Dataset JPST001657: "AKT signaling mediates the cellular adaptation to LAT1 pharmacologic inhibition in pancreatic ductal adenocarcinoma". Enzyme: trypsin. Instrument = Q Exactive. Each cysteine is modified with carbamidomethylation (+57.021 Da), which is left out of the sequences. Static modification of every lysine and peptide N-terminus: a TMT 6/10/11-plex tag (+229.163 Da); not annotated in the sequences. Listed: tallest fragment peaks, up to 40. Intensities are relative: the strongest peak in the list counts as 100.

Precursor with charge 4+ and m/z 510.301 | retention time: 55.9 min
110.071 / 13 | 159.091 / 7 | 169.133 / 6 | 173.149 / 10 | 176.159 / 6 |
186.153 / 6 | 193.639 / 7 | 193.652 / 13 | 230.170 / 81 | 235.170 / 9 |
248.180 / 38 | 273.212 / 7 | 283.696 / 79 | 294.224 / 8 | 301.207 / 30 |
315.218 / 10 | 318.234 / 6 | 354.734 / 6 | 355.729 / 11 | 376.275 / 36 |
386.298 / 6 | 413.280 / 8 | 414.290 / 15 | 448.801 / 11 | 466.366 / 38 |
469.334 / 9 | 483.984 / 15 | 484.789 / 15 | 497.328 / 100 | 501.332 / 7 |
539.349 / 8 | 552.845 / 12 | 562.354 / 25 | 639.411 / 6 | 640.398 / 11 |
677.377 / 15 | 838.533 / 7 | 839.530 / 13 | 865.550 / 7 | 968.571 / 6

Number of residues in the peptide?
The peptide is 11 residues long.

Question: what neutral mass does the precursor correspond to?
The value is 2037.175 Da, the product of (m/z − 1.00728) and 4.

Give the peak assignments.
y1 376.275
y3++ 448.801
y4++ 497.328
b1 301.207
b2 414.290
y5-NH3++ 552.845
a1 273.212
a2 386.298
tag ion 230.170

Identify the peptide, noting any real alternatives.
AIT(+79.97)PPQQPYKK, strong

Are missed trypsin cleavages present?
1: after K10.

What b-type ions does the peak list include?
b1 and b2.

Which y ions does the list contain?
y1, y3 and y4.

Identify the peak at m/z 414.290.
Peak m/z 414.290 -> b2: the first 2 residues (AI), charge 1+.